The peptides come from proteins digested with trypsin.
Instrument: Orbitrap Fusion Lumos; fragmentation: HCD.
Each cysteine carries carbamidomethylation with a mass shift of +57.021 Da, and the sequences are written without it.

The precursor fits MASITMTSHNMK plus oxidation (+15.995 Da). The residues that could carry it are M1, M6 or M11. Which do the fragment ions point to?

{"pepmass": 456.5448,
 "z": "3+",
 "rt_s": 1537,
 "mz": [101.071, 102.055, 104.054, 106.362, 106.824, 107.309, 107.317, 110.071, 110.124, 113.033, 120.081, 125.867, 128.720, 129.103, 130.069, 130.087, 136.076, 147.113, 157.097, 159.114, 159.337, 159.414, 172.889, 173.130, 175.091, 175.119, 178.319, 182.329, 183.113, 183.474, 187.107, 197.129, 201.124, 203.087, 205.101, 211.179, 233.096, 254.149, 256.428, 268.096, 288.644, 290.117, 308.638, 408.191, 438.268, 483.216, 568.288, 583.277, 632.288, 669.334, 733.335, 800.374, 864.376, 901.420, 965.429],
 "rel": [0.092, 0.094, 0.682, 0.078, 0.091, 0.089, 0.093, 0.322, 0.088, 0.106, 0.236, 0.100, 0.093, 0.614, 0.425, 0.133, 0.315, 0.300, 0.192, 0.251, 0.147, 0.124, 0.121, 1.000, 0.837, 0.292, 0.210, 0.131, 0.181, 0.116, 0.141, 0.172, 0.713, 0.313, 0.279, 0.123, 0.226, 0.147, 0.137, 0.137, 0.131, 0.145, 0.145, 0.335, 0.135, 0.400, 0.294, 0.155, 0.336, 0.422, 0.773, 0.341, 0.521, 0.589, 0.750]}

The modification must be on M11, not on M6, to fit y3 at 408.191, y5 at 632.288 and y6 at 733.335. The ions y6 at 733.335, y7 at 864.376 and y8 at 965.429 fit M11 and not M1. Site = M11; peptide = MASITMTSHNM[+15.9949]K.

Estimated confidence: 99%
Assigned peaks: {"a2": 175.091, "y6": 733.335, "y8": 965.429, "imm(M)": 104.054, "y1-H2O": 129.103, "y8-CH4SO": 901.420, "y7": 864.376, "y6-CH4SO": 669.334, "y8²⁺": 483.216, "y7-CH4SO": 800.374, "y5": 632.288, "y3": 408.191, "imm(H)": 110.071, "b2": 203.087, "y1": 147.113, "y5-CH4SO": 568.288, "y10²⁺": 583.277, "b3": 290.117, "y1-NH3": 130.087}